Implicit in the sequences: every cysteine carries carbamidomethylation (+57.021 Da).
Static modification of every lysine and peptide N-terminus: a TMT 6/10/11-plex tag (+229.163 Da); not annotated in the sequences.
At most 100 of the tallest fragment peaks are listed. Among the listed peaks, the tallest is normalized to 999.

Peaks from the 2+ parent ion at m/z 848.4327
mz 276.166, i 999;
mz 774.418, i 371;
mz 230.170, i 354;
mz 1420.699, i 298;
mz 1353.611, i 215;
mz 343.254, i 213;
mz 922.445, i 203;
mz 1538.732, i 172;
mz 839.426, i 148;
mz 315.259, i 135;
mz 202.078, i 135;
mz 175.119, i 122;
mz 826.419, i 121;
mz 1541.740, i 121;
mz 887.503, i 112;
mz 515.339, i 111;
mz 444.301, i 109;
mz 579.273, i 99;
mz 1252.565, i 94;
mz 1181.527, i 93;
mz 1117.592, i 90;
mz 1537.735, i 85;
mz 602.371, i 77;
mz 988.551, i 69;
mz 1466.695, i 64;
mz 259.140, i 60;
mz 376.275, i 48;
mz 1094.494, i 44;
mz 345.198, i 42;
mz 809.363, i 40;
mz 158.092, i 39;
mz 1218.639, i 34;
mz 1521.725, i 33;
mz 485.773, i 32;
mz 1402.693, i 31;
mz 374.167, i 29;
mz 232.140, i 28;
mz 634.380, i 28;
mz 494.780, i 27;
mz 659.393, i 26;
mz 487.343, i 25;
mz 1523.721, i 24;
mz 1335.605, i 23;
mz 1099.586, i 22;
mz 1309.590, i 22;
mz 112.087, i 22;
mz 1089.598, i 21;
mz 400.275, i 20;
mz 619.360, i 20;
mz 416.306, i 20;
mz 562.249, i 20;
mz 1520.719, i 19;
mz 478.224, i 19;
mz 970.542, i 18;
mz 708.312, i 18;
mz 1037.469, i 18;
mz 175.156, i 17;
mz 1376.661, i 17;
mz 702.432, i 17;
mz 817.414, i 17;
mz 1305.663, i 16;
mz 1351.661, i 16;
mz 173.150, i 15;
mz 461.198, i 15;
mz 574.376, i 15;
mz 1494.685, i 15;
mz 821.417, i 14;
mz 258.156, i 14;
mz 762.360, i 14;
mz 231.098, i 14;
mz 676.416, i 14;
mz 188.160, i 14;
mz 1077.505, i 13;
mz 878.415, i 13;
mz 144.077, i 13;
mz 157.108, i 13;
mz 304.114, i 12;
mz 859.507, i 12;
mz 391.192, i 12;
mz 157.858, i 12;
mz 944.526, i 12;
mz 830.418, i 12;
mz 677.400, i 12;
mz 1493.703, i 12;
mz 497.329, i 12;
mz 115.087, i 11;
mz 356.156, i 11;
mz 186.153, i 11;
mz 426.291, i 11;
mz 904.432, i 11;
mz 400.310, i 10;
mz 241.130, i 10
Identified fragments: 112.087 [imm(R-NH3)], 157.108 [y1-H2O+], 158.092 [y1-NH3+], 175.119 [y1+], 230.170 [tag ion], 231.098 [int. TE], 258.156 [y2-H2O+], 259.140 [y2-NH3+], 276.166 [y2+], 304.114 [int. TSD], 315.259 [a1+], 343.254 [b1+], 374.167 [y3-NH3+], 391.192 [y3+], 416.306 [a2+], 426.291 [b2-H2O+], 444.301 [b2+], 461.198 [y4-NH3+], 478.224 [y4+], 487.343 [a3+], 497.329 [b3-H2O+], 515.339 [b3+], 562.249 [y5-NH3+], 574.376 [a4+], 579.273 [y5+], 602.371 [b4+], 659.393 [b5+], 708.312 [y6+], 774.418 [b6+], 809.363 [y7+], 839.426 [prec-H2O++], 859.507 [a7+], 887.503 [b7+], 904.432 [y8-H2O+], 922.445 [y8+], 970.542 [b8-H2O+], 988.551 [b8+], 1037.469 [y9+], 1089.598 [a9+], 1094.494 [y10+], 1099.586 [b9-H2O+], 1117.592 [b9+], 1181.527 [y11+], 1218.639 [b10+], 1252.565 [y12+], 1305.663 [b11+], 1335.605 [y13-H2O+], 1353.611 [y13+], 1402.693 [b12-H2O+], 1420.699 [b12+]
Leading candidate: LTASGDITETSDTR (very high)
Modified residues: only the fixed ones
Calculated mass: 1694.8526 Da
Precursor error: -1.0 ppm
Explained intensity: 77%
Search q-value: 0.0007
Order taken from the database: none

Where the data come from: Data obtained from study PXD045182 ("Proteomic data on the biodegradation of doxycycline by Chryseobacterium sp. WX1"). Source organism: Chryseobacterium sp. P567. Recorded for this sample: strain: WX1; material: cells; time: 24 h; medium: doxycycline degradation medium. Proteins were proteolysed with trypsin. Instrument: Orbitrap Exploris 480 (fragmentation by HCD).